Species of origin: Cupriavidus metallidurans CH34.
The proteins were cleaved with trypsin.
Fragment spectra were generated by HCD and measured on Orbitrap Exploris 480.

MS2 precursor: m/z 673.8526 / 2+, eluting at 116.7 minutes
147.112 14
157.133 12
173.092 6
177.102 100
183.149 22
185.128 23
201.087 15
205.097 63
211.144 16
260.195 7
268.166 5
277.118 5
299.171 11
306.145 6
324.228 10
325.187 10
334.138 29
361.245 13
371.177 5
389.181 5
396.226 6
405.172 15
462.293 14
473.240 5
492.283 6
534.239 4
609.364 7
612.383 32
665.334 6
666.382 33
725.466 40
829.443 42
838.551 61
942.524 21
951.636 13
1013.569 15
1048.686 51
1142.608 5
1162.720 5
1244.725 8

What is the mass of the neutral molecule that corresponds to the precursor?
1345.691 Da, where the mass equals 2 times (m/z − 1.00728).

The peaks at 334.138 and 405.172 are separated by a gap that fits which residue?
The gap amounts to 71.034; the matching residue is alanine (A) at residue mass 71.037.

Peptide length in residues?
A total of 12 residues.

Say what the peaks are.
147.112 = y1+, 157.133 = int(AL-CO), 173.092 = int(EA-CO), 177.102 = a2+, 185.128 = int(AL), 201.087 = int(EA), 205.097 = b2+, 260.195 = y2+, 277.118 = int(FE), 306.145 = a3+, 325.187 = y6-NH3++, 334.138 = b3+, 361.245 = y3+, 405.172 = b4+, 462.293 = y4+, 609.364 = y5+, 665.334 = precursor-NH3++, 666.382 = y6+, 829.443 = y7+, 942.524 = y8+, 1013.569 = y9+, 1142.608 = y10+

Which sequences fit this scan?
GFEALYGFTTLK - 0.99

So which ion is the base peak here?
m/z 177.102 represents a2+, namely the first 2 residues (GF), charge 1+, minus CO.

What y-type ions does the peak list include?
y1, y2, y3, y4, y5, y6, y7, y8, y9 and y10.